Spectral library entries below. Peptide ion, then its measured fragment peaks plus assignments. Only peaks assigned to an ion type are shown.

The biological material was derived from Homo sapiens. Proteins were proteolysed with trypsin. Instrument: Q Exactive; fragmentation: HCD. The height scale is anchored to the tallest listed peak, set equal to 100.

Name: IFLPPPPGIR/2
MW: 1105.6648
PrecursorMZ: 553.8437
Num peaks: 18
86.097 100 imm(L/I)
120.081 52 imm(F)
167.118 7 PP-CO internal
175.119 15 y1
195.114 7 PP internal
233.165 56 a2
261.160 43 b2
270.168 20 y5++
318.696 30 y6++
367.221 14 y7++
442.276 14 y4
522.302 8 y5-NH3
539.331 41 y5
619.351 5 y6-NH3
636.384 44 y6
716.409 4 y7-NH3
733.434 58 y7
846.511 6 y8
Assignment confidence: 99%

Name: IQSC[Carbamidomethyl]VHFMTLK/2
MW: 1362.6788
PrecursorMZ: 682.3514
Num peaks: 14
101.072 35 imm(Q)
104.054 20 imm(M)
110.072 95 imm(H)
120.081 52 imm(F)
129.103 100 y1-H2O
130.087 59 y1-NH3
147.113 59 y1
225.124 15 b2-NH3
242.151 39 b2
260.197 18 y2
484.199 48 SC[Carbamidomethyl]VH internal
639.354 25 y5
776.411 29 y6
1122.549 26 y9
Assignment confidence: 98%

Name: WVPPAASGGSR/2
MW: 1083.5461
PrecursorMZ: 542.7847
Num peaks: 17
112.088 15 imm(R-NH3)
158.093 10 y1-NH3
159.092 31 imm(W)
175.119 43 y1
240.134 7 PAA internal
258.161 50 a2
262.151 11 y2
266.151 7 PPA internal
351.681 68 y8++
376.195 15 y4
400.206 78 y9++
463.226 18 y5
534.262 51 y6
605.301 55 y7
684.347 8 y8-H2O
702.353 100 y8
799.410 53 y9
Assignment confidence: 99%

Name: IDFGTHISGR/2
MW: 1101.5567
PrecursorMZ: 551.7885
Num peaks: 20
86.097 100 imm(L/I)
110.072 25 imm(H)
120.081 37 imm(F)
158.093 5 y1-NH3
175.119 19 y1
201.124 40 a2
229.119 41 b2
251.151 8 HI internal
285.163 25 y5++
296.136 6 GTH internal
319.173 24 y3
335.684 5 y6++
364.197 8 y7++
432.256 24 y4
437.731 11 y8++
569.315 18 y5
670.360 4 y6
727.389 18 y7
874.446 11 y8
989.474 7 y9
Assignment confidence: 99%